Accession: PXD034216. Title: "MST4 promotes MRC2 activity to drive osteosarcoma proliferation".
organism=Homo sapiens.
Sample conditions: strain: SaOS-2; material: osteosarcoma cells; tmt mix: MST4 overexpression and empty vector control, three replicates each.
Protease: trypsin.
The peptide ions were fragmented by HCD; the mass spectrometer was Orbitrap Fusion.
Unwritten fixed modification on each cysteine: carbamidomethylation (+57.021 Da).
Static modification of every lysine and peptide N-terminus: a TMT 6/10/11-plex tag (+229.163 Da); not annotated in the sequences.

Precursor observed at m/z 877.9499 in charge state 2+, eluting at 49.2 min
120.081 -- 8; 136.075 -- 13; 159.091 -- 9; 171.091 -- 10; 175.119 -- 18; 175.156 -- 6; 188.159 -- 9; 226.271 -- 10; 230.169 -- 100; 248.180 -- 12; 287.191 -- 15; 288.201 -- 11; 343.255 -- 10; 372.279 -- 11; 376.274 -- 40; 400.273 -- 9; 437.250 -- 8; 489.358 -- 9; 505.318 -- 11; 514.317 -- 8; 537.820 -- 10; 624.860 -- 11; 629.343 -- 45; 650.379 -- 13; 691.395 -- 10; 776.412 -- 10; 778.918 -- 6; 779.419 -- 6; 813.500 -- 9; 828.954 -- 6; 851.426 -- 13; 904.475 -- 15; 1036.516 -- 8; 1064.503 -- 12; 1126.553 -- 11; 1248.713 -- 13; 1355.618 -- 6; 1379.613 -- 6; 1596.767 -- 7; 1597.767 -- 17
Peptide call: GLNDFQCWEK
Confidence: confident
Theoretical neutral mass: 1753.8863 Da
Organism: Homo sapiens
Observed mass: 1753.885 Da
Matched peaks: 120.081: imm(F) | 159.091: imm(W) | 230.169: cleaved tag | 287.191: b1 | 372.279: a2 | 376.274: y1 | 400.273: b2 | 505.318: y2 | 514.317: b3 | 629.343: b4 | 691.395: y3 | 776.412: b5 | 851.426: y4 | 904.475: b6 | 1064.503: b7 | 1126.553: y6 | 1355.618: y8 | 1379.613: b9